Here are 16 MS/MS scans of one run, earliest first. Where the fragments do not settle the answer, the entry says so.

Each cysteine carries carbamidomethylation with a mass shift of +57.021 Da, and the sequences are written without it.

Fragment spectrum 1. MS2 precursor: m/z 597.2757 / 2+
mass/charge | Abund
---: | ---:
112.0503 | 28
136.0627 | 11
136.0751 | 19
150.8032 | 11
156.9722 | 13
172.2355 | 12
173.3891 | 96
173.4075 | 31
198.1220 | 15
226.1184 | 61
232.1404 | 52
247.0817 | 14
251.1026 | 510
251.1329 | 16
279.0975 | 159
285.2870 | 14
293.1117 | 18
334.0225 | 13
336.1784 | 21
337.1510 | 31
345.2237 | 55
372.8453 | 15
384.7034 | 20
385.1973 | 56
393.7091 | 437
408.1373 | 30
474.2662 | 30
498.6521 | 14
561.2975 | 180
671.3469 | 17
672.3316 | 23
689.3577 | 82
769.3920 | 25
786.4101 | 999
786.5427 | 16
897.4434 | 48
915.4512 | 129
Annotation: nothing assigned
Likeliest peptide: unidentified
Observed mass: 1192.537 Da

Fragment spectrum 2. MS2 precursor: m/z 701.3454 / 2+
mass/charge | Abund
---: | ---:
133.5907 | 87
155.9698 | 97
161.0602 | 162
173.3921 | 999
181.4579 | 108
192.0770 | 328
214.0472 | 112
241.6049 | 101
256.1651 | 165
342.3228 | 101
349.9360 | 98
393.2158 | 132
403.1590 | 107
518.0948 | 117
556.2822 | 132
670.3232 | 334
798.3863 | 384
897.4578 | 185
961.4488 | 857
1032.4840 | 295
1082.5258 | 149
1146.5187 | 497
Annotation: nothing assigned
Likeliest peptide: unidentified
Observed mass: 1400.676 Da

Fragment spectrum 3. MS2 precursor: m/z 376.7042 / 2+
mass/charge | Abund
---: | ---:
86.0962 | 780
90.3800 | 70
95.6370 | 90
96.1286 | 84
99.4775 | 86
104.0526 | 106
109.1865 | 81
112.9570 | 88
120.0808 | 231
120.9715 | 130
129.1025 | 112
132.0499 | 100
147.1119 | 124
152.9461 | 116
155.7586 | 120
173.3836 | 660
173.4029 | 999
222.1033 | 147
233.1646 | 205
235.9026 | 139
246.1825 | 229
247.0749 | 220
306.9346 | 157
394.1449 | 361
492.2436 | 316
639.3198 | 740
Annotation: nothing assigned
Likeliest peptide: unassigned
Observed mass: 751.394 Da

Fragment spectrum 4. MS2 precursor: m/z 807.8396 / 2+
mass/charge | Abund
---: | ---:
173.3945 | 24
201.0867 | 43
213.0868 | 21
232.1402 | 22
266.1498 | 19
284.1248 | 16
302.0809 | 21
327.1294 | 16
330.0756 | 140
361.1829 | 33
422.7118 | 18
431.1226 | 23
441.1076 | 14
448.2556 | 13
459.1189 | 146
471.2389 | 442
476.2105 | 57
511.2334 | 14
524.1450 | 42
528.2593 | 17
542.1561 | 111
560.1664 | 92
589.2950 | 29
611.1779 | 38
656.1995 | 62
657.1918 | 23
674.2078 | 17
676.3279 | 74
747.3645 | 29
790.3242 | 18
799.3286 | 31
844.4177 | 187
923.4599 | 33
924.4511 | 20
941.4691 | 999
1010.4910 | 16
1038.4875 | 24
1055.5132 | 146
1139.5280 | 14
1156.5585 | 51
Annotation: nothing assigned
Likeliest peptide: no reliable match
Observed mass: 1613.665 Da

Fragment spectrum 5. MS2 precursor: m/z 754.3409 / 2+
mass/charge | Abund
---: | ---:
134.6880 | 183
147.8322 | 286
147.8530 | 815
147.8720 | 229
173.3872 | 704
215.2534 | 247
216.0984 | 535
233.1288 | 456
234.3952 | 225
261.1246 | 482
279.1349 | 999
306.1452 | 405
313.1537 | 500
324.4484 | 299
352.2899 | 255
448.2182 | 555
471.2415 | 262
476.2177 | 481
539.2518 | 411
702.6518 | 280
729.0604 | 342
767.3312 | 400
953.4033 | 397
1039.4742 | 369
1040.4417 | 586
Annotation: nothing assigned
Likeliest peptide: none found
Observed mass: 1506.667 Da

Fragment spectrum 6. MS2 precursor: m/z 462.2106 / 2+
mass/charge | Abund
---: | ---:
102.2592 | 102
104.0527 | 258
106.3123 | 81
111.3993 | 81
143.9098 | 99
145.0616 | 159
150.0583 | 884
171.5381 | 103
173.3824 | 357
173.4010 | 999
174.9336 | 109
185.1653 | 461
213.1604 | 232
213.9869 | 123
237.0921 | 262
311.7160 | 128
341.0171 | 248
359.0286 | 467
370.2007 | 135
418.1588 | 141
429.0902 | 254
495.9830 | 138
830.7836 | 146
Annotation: nothing assigned
Likeliest peptide: no confident match
Observed mass: 922.407 Da

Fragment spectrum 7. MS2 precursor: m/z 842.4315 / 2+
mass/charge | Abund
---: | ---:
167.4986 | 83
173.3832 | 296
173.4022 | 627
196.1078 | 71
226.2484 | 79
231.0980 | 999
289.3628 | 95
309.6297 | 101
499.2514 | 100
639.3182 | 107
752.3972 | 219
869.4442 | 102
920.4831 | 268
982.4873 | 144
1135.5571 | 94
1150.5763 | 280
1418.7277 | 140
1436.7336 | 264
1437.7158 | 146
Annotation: nothing assigned
Likeliest peptide: no confident match
Observed mass: 1682.848 Da

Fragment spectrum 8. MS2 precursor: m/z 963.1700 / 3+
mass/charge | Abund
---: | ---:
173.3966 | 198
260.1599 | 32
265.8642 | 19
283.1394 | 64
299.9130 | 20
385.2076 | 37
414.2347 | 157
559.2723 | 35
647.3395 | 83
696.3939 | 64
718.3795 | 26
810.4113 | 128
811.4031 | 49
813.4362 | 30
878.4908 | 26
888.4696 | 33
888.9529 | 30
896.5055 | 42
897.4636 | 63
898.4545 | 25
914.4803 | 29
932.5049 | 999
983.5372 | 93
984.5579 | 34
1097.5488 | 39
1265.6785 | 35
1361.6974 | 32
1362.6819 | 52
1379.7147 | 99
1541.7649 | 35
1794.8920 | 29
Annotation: nothing assigned
Likeliest peptide: no confident match
Observed mass: 2886.488 Da

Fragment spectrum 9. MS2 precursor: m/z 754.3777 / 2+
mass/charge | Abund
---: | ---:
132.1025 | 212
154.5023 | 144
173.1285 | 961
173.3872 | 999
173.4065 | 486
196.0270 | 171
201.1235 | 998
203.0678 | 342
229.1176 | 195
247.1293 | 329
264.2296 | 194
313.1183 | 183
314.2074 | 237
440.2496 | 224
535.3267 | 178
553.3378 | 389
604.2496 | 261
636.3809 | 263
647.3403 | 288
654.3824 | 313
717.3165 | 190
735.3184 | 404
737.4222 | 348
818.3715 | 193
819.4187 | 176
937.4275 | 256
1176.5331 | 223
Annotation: nothing assigned
Likeliest peptide: not identified
Observed mass: 1506.741 Da

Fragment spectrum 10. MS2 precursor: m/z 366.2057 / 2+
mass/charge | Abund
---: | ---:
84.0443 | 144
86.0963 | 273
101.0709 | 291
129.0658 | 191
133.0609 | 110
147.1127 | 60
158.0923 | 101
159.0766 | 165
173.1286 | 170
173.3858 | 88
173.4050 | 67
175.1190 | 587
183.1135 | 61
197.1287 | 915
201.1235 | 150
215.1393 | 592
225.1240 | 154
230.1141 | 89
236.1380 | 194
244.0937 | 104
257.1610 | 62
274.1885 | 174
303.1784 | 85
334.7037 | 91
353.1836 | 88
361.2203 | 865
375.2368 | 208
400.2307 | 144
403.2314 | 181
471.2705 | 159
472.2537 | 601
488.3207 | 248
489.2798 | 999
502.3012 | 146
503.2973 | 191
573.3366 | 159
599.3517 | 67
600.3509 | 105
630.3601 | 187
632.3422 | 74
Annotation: 86.0963 [imm. L/I], 158.0923 [y_1-NH3+], 159.0766 [b_2+], 175.1190 [y_1+], 230.1141 [b_3+], 403.2314 [y_3+], 502.3012 [y_4+], 573.3366 [y_5+], 630.3601 [y_6+]
Likeliest peptide: TGAVIDR, probability 0.90
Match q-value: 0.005
Protein match: Elongation factor P (efp, A0A0D8FR86)
Observed mass: 730.397 Da

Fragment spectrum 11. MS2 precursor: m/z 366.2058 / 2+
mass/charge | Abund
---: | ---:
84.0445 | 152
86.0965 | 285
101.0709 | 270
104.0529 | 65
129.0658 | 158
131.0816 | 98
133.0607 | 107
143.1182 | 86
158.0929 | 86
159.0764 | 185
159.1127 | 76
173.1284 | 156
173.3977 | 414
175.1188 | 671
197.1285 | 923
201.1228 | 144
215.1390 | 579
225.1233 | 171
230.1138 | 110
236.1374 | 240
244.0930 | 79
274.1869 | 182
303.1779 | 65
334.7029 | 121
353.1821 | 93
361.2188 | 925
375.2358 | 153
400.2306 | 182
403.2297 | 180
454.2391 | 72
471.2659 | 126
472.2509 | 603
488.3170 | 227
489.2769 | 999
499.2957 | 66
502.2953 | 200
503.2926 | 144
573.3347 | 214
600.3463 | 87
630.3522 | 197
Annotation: 86.0965 [imm. L/I], 131.0816 [a_2+], 158.0929 [y_1-NH3+], 159.0764 [b_2+], 175.1188 [y_1+], 230.1138 [b_3+], 403.2297 [y_3+], 502.2953 [y_4+], 573.3347 [y_5+], 630.3522 [y_6+]
Likeliest peptide: TGAVIDR, probability 0.85
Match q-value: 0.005
Protein match: Elongation factor P (efp, A0A0D8FR86)
Observed mass: 730.397 Da

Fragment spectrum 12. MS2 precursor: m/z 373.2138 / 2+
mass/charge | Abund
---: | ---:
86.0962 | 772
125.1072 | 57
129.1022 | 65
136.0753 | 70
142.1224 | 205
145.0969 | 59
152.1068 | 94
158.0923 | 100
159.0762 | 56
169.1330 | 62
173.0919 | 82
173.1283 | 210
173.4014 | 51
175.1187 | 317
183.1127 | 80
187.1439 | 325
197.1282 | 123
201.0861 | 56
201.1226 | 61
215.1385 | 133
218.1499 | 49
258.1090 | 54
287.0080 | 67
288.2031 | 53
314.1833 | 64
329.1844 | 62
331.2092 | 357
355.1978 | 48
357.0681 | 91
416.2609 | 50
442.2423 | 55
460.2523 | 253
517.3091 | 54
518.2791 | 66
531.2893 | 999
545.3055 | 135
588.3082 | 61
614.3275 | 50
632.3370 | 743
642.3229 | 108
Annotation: 86.0962 [imm. L/I], 145.0969 [internal-TA-CO], 158.0923 [y_1-NH3+], 173.0919 [internal-TA], 175.1187 [y_1+], 187.1439 [a_2+], 197.1282 [b_2-H2O+], 201.0861 [internal-AE], 215.1385 [b_2+], 258.1090 [internal-AEG], 314.1833 [y_3-NH3+], 331.2092 [y_3+], 442.2423 [y_4-H2O+], 460.2523 [y_4+], 531.2893 [y_5+], 614.3275 [y_6-H2O+], 632.3370 [y_6+]
Likeliest peptide: LTAEGVR, probability 0.95
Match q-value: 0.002
Protein match: Leucine-specific-binding protein (livK, A0A0D8FQH3)
Observed mass: 744.413 Da

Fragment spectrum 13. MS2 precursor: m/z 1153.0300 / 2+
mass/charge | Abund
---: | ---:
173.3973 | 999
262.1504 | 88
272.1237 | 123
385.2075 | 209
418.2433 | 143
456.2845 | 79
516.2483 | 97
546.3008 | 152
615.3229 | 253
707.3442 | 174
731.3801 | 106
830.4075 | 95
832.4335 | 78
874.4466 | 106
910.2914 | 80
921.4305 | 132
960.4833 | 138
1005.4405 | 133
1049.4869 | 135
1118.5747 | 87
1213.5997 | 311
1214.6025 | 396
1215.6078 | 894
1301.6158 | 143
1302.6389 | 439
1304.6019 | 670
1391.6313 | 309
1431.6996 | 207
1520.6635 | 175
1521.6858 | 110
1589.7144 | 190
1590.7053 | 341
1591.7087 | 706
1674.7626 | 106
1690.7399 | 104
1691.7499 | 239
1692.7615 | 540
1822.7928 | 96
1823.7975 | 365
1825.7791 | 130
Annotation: nothing assigned
Likeliest peptide: unknown
Observed mass: 2304.045 Da

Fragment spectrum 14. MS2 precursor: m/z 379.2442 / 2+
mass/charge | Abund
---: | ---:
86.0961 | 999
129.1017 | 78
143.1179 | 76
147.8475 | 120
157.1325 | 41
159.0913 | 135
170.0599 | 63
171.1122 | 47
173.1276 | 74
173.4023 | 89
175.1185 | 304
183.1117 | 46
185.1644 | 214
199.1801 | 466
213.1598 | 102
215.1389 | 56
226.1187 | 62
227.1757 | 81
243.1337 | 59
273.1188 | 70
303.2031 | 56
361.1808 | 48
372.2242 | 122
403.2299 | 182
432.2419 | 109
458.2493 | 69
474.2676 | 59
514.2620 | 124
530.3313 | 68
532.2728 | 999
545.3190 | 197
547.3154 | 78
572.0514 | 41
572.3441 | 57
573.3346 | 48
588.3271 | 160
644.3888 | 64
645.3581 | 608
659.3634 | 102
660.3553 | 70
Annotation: 86.0961 [imm. L/I], 129.1017 [y_1-H2O+], 185.1644 [a_2+], 213.1598 [b_2+], 303.2031 [y_3+], 432.2419 [y_4+], 545.3190 [y_5+], 644.3888 [y_6+]
Likeliest peptide: IVLEVGK, probability 0.70
Observed mass: 756.474 Da

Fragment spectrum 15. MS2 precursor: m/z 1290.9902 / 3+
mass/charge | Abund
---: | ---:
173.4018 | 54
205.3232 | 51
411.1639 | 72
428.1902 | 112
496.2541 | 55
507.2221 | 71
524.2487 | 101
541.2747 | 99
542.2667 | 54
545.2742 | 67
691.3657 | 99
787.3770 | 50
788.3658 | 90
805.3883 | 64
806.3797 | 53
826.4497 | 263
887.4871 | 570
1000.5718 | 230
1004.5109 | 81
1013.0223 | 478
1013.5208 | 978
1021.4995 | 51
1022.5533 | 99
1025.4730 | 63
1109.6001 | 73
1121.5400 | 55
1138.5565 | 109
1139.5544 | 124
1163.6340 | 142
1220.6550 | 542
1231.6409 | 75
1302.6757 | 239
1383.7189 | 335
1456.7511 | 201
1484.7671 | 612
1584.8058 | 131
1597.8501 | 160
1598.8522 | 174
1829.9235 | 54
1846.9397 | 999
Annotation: nothing assigned
Likeliest peptide: no reliable match
Observed mass: 3869.949 Da

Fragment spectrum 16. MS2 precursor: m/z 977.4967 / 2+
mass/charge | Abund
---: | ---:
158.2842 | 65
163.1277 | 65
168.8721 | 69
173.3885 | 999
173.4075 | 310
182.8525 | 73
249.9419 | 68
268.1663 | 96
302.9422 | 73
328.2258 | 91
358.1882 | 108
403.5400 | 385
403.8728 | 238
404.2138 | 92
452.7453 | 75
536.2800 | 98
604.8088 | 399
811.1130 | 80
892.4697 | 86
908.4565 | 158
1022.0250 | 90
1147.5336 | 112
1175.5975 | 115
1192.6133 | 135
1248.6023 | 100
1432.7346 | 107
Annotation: nothing assigned
Likeliest peptide: no confident match
Observed mass: 1952.979 Da

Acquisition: The sample was obtained from Ferrimicrobium acidiphilum DSM 19497. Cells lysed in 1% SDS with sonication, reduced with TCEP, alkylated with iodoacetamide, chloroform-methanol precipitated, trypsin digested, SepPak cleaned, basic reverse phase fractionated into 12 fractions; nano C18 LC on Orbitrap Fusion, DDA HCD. Sample details: run type: fraction series; strain: DSM 19497; material: cells; fraction: basic reverse phase fraction 01. The proteins underwent trypsin digestion. Fragmentation by HCD; spectra measured on Orbitrap Fusion.